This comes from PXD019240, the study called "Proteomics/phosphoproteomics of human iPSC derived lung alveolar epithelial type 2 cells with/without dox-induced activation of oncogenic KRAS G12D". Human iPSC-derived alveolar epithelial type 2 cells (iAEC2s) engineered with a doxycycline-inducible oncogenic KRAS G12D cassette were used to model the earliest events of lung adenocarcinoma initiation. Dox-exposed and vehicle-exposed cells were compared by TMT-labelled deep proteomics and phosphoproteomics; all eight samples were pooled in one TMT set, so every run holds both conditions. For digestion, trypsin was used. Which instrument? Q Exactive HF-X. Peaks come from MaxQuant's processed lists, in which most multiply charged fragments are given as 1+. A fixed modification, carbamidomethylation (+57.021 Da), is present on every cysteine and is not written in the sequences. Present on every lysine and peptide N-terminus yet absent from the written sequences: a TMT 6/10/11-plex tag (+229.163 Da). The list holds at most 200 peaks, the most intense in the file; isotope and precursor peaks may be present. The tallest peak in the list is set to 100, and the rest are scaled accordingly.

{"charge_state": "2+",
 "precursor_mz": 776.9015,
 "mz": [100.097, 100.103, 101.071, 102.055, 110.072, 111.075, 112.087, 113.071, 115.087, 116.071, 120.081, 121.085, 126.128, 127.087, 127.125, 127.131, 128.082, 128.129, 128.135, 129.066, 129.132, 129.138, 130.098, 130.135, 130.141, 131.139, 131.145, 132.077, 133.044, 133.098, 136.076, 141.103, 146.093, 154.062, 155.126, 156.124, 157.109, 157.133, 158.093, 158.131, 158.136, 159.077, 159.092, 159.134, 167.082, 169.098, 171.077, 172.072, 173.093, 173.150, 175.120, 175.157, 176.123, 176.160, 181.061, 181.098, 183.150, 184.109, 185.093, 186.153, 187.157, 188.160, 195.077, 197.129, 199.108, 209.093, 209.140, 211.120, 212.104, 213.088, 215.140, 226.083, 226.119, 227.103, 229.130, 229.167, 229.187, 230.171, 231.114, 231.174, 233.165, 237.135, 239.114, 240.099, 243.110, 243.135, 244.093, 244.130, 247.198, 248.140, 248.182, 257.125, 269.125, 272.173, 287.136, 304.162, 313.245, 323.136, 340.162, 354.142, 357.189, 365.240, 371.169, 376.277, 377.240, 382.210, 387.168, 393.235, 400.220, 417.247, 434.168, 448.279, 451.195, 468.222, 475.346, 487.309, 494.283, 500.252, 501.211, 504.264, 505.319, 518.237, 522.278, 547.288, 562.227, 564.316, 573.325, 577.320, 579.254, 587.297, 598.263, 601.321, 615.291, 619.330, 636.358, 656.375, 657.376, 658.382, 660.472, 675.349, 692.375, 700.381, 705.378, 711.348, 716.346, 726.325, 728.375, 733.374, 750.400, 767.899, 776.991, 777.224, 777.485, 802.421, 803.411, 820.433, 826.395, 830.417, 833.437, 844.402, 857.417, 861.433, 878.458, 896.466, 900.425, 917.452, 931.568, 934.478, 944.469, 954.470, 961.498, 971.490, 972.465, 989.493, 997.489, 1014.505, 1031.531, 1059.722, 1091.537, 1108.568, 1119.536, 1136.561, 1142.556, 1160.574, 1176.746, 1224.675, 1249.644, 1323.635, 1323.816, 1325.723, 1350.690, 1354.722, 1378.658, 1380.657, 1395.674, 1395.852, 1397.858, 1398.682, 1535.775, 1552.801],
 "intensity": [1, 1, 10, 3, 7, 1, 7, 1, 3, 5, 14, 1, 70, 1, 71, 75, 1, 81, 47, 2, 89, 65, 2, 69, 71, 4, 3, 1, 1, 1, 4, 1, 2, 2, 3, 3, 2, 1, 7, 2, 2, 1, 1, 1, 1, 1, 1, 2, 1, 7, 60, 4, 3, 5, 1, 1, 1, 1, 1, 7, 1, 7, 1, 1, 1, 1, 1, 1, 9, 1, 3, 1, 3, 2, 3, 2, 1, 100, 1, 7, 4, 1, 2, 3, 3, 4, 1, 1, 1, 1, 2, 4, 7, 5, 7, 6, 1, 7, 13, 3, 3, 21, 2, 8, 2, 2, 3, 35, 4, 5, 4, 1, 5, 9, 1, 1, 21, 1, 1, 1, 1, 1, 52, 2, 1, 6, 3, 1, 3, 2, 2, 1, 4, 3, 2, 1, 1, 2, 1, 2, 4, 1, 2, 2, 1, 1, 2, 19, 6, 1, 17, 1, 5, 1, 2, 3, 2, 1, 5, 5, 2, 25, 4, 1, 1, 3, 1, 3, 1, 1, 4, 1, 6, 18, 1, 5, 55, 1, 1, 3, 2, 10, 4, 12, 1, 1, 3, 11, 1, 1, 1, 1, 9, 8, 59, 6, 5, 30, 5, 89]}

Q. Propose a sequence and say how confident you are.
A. YEPNQQFLER, 0.99

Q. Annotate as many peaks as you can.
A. 101.071 [imm Q]; 102.055 [imm E]; 112.087 [imm R-NH3]; 120.081 [imm F]; 121.085 [imm F iso1]; 126.128 [tag reporter]; 127.125 [tag reporter]; 127.131 [tag reporter]; 128.129 [tag reporter]; 128.135 [tag reporter]; 129.132 [tag reporter]; 129.138 [tag reporter]; 130.135 [tag reporter]; 130.141 [tag reporter]; 131.139 [tag reporter]; 131.145 [tag reporter]; 136.076 [imm Y]; 157.109 [y1-H2O+]; 158.093 [y1-NH3+]; 175.120 [y1+]; 176.123 [y1+ iso1]; 184.109 [PN-CO internal]; 199.108 [EP-CO internal]; 209.093 [EP-H2O internal]; 212.104 [PN internal]; 215.140 [LE-CO internal]; 227.103 [EP internal]; 229.130 [QQ-CO internal]; 230.171 [whole tag]; 231.174 [whole tag iso1]; 243.110 [NQ internal]; 243.135 [LE internal]; 257.125 [QQ internal]; 287.136 [y2-NH3+]; 304.162 [y2+]; 340.162 [PNQ internal]; 365.240 [a1+]; 371.169 [NQQ internal]; 393.235 [b1+]; 400.220 [y3-NH3+]; 417.247 [y3+]; 468.222 [PNQQ internal]; 494.283 [a2+]; 504.264 [b2-H2O+]; 518.237 [NQQF internal]; 522.278 [b2+]; 547.288 [y4-NH3+]; 564.316 [y4+]; 601.321 [b3-H2O+]; 615.291 [PNQQF internal]; 619.330 [b3+]; 675.349 [y5-NH3+]; 692.375 [y5+]; 705.378 [a4+]; 716.346 [b4-NH3+]; 728.375 [PNQQFL internal]; 733.374 [b4+]; 767.899 [parent-H2O++]; 802.421 [y6-H2O+]; 803.411 [y6-NH3+]; 820.433 [y6+]; 833.437 [a5+]; 844.402 [b5-NH3+]; 861.433 [b5+]; 917.452 [y7-NH3+]; 934.478 [y7+]; 961.498 [a6+]; 971.490 [b6-H2O+]; 972.465 [b6-NH3+]; 989.493 [b6+]; 1014.505 [y8-NH3+]; 1031.531 [y8+]; 1108.568 [a7+]; 1119.536 [b7-NH3+]; 1136.561 [b7+]; 1142.556 [y9-H2O+]; 1160.574 [y9+]; 1249.644 [b8+]; 1552.801 [parent+]